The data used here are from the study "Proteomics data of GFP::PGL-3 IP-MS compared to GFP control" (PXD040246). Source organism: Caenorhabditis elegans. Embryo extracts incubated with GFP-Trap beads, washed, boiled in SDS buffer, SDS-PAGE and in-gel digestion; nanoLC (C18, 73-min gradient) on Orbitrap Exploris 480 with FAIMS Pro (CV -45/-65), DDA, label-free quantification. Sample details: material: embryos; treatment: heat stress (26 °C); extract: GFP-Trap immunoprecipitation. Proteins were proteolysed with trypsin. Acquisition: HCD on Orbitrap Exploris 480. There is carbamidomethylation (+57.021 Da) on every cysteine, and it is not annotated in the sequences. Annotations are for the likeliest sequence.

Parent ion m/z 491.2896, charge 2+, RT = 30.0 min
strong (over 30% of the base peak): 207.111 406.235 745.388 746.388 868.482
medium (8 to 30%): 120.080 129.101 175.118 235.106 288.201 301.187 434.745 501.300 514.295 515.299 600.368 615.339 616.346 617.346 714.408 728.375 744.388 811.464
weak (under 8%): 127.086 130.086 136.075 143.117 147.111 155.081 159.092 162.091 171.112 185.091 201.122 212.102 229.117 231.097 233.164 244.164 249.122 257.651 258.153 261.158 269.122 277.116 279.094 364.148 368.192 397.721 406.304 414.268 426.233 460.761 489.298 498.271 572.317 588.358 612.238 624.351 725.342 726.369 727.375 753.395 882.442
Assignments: 147.11 [y(1) +K], 244.16 [y(2) +P], 301.19 [y(3) +G], 414.27 [y(4) +I], 501.30 [y(5) +S], 600.37 [y(6) +V], 714.41 [y(7) +N], 811.46 [y(8) +P], 406.24 [y(8)^2], 868.48 [y(9) +G], 434.75 [y(9)^2], 171.11 [b(2) +IG], 129.10 [y(1)-H2O], 130.09 [y(1)-NH3], 397.72 [y(8)-NH3^2], 426.23 [y(9)-NH3^2], 143.12 [a(2)], 269.12 [int GPN], 368.19 [int GPNV]
Call: IGPNVSIGPK
Probability correct: 99%
Next best: none found
Formula: C44H76N12O13
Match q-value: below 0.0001